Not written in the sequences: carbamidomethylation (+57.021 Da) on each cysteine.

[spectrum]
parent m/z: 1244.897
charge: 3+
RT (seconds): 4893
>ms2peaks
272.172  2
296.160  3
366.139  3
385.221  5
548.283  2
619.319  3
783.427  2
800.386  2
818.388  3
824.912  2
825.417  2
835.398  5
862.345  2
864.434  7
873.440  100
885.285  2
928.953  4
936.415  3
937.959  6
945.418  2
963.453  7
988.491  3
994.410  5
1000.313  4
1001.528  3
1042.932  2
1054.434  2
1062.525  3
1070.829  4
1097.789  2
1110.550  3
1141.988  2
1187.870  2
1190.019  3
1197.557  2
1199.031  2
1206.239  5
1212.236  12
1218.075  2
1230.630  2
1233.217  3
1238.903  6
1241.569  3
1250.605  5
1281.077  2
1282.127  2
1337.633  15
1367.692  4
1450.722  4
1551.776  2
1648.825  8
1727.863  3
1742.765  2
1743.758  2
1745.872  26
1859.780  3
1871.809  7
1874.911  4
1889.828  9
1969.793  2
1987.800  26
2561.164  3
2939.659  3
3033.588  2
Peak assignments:
int(PPT) 296.160
y3 385.221
y4 548.283
y5 619.319
y15++ 824.912
y15++ isotope 825.417
y7 835.398
y16-H2O++ 864.434
y16++ 873.440
b8 885.285
y17-H2O++ 928.953
y17++ 937.959
b19-H3PO4++ 945.418
y8 963.453
b19++ 994.410
b9 1000.313
b20++ 1042.932
y9 1062.525
b22++ 1141.988
b23-NH3++ 1190.019
prec-H3PO4+++ 1212.236
y23++ 1218.075
prec-H2O+++ 1238.903
y11 1250.605
y24++ 1282.127
y12 1337.633
y13 1450.722
y14 1551.776
y15 1648.825
y16-H2O 1727.863
y32-NH3++ 1743.758
y16 1745.872
y17 1874.911
b19-H3PO4 1889.828
b19-H2O 1969.793
b19 1987.800
Ranked matches:
1) TAGETS(ph)EEDGLKTDASSVEPPTLSSTVQSEAYHTK, probability 0.45
2) TAGET(ph)SEEDGLKTDASSVEPPTLSSTVQSEAYHTK, probability 0.25
3) T(ph)AGETSEEDGLKTDASSVEPPTLSSTVQSEAYHTK, probability 0.25
Localization is not certain.
Observed mass: 3731.669 Da

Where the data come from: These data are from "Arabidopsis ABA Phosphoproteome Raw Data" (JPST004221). Biological source: Arabidopsis thaliana. Sample details: strain: Col-0; genotype: wild type; material: shoot; treatment: abscisic acid (ABA); dose: 50 µM; time: 90 min; extract: phosphopeptide enrichment (HAMMOC). Enzyme used for proteolysis: trypsin. Acquisition details: instrument Q Exactive, fragmentation HCD.